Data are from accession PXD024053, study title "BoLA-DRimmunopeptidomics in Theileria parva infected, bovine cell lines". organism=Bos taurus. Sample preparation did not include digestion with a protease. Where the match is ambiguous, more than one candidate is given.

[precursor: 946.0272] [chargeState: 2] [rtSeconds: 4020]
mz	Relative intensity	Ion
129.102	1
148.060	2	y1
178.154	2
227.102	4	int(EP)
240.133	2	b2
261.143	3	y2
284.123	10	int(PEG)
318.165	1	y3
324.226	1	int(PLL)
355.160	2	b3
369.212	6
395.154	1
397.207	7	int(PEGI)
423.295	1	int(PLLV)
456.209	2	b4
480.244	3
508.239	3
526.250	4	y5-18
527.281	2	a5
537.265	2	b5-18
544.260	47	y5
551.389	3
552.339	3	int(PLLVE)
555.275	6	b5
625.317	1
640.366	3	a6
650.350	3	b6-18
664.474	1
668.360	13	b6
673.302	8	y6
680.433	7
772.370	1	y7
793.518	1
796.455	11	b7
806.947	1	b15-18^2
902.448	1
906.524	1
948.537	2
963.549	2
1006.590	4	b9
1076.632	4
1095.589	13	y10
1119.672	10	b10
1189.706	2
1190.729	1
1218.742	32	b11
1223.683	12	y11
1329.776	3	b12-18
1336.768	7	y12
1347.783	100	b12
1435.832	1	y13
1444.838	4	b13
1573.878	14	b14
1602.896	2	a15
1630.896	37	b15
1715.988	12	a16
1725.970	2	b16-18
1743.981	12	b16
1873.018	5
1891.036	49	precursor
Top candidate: [-17.0265]-QKDTVIKPLLVEPEGIE [high]
PTMs: cyclisation to pyroglutamate on the N-terminus
Precursor error: +2.6 ppm
Share of listed intensity explained: 90%
Bonds covered: 14 of 16
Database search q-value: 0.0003
Taxon: Bos taurus
Order not fixed by the main ion series: Q1-K2, P8-L9